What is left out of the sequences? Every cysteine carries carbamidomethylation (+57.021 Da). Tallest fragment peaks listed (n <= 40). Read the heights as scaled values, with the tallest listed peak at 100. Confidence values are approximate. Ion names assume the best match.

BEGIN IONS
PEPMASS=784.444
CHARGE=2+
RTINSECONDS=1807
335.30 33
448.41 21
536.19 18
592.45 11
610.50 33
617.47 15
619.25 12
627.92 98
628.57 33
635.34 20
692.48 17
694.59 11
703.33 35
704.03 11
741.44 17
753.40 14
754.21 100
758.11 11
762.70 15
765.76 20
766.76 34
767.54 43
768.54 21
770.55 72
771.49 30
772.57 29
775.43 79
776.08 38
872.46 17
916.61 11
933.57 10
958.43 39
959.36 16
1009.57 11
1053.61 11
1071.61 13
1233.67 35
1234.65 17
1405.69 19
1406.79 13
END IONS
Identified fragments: 335.30 -> y3; 536.19 -> y9++ or b10++; 592.45 -> y5-H2O or y10++; 610.50 -> y5; 617.47 -> b6-H2O; 627.92 -> y11++; 635.34 -> b6; 692.48 -> b7; 694.59 -> b13++; 775.43 -> p-H2O++; 916.61 -> y8-NH3; 933.57 -> y8; 958.43 -> b9; 959.36 -> b9 isotope; 1053.61 -> b10-H2O or y9-NH3; 1071.61 -> b10; 1233.67 -> b11; 1234.65 -> b11 isotope
Leading candidate: AIEALHGHELR[+6.0201]PGR[+6.0201], probability 99%
Modifications: a heavy SILAC label on R11 and a heavy SILAC label on R14; Explained intensity: 44%; Observed mass: 1566.873 Da; Order not shown by the fragments: A1-E3, A4-H6, H8-E9, P12-G13

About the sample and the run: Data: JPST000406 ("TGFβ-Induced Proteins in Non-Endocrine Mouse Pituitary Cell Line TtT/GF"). Sample organism: Mus musculus. Recorded for this sample: strain: TtT/GF; material: cultured cells; silac mix: vehicle (light) and TGFβ (heavy); fraction: fraction 17. Proteolysis was carried out with trypsin. For these measurements the instrument was LTQ Orbitrap. Fragment tolerance: 0.5 m/z.